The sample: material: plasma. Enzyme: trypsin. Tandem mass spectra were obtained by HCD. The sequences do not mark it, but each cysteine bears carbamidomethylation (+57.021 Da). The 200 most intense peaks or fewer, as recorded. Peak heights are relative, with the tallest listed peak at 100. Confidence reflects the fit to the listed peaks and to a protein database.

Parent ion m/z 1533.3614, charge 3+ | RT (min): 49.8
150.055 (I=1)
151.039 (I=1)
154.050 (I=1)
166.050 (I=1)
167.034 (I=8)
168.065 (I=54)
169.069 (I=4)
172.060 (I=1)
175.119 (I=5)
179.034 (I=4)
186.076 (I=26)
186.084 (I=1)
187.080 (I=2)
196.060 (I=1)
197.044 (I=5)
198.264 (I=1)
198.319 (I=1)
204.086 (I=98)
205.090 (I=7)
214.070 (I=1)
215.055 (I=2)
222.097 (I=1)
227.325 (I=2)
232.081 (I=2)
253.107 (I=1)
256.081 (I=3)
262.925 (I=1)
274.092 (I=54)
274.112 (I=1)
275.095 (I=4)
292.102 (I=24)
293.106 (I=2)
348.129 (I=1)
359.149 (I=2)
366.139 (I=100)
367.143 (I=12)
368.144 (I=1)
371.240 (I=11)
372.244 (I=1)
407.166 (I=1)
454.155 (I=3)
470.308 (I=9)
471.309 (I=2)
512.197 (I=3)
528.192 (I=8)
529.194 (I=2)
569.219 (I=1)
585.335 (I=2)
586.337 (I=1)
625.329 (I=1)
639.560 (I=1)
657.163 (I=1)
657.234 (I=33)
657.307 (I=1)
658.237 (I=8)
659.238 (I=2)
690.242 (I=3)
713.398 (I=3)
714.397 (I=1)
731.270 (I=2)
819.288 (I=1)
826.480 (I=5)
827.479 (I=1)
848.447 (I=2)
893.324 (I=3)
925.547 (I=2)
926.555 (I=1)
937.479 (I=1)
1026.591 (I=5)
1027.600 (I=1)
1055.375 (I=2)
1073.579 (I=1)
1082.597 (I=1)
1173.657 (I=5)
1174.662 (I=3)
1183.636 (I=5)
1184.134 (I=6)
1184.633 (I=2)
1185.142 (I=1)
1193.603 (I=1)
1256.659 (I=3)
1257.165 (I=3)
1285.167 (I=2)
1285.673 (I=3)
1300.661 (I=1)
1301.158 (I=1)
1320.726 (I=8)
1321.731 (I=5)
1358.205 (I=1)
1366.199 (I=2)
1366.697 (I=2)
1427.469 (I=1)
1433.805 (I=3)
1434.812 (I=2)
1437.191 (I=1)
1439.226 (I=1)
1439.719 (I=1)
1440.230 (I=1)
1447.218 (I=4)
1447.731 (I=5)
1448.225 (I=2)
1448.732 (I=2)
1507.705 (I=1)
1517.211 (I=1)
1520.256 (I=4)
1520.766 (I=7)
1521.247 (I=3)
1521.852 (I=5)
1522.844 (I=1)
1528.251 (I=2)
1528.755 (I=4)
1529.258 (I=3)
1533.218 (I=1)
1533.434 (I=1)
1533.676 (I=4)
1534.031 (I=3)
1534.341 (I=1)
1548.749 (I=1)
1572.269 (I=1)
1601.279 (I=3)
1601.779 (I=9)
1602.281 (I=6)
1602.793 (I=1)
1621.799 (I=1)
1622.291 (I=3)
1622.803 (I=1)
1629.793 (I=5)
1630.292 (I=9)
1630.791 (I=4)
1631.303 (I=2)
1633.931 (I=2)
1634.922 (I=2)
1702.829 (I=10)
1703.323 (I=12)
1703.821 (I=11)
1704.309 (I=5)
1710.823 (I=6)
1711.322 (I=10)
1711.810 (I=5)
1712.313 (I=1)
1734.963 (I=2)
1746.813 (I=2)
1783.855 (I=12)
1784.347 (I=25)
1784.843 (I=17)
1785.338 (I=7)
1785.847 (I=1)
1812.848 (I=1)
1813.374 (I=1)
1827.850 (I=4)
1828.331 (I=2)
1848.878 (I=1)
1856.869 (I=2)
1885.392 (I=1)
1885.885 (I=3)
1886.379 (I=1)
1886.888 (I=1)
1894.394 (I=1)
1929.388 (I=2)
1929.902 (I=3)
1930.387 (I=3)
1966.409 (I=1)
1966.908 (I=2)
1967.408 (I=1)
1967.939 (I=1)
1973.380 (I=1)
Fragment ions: 168.065 = HexNAc-2H2O | 169.069 = HexNAc-2H2O 13C | 175.119 = y1 | 186.076 = HexNAc-H2O | 187.080 = HexNAc-H2O 13C | 204.086 = HexNAc | 205.090 = HexNAc 13C | 274.092 = NeuAc-H2O | 275.095 = NeuAc-H2O 13C | 292.102 = NeuAc | 293.106 = NeuAc 13C | 366.139 = HexHexNAc | 367.143 = HexHexNAc 13C | 368.144 = HexHexNAc 13C2 | 371.240 = y3 | 372.244 = y3 13C | 470.308 = y4 | 471.309 = y4 13C | 512.197 = HexHexNAcFuc | 528.192 = Hex2HexNAc | 529.194 = Hex2HexNAc 13C | 585.335 = y5 | 586.337 = y5 13C | 657.234 = HexHexNAcNeuAc | 658.237 = HexHexNAcNeuAc 13C | 659.238 = HexHexNAcNeuAc 13C2 | 713.398 = y6 | 714.397 = y6 13C | 826.480 = y7 | 827.479 = y7 13C | 925.547 = y8 | 926.555 = y8 13C | 1026.591 = y9 | 1027.600 = y9 13C | 1173.657 = y10 | 1174.662 = y10 13C | 1183.636 = Y1++ | 1184.134 = Y1++ 13C | 1184.633 = Y1++ 13C2 | 1185.142 = Y1++ 13C3 | 1256.659 = Y1+Fuc++ | 1257.165 = Y1+Fuc++ 13C | 1285.167 = Y2++ | 1285.673 = Y2++ 13C | 1320.726 = y11 | 1321.731 = y11 13C | 1358.205 = Y2+Fuc++ | 1366.199 = Y3++ | 1366.697 = Y3++ 13C | 1433.805 = y12 | 1434.812 = y12 13C | 1447.218 = Y4++ | 1447.731 = Y4++ 13C | 1448.225 = Y4++ 13C2 | 1448.732 = Y4++ 13C3 | 1528.251 = Y5++ | 1528.755 = Y5++ 13C | 1529.258 = Y5++ 13C2 | 1633.931 = y14 | 1634.922 = y14 13C | 1734.963 = y15
Suggested sequence: VSNQTLSLFFTVLQDVPVR plus an N-glycan near 2434 Da; its composition is open, taking the precursor as the M+1 isotope peak - fairly confident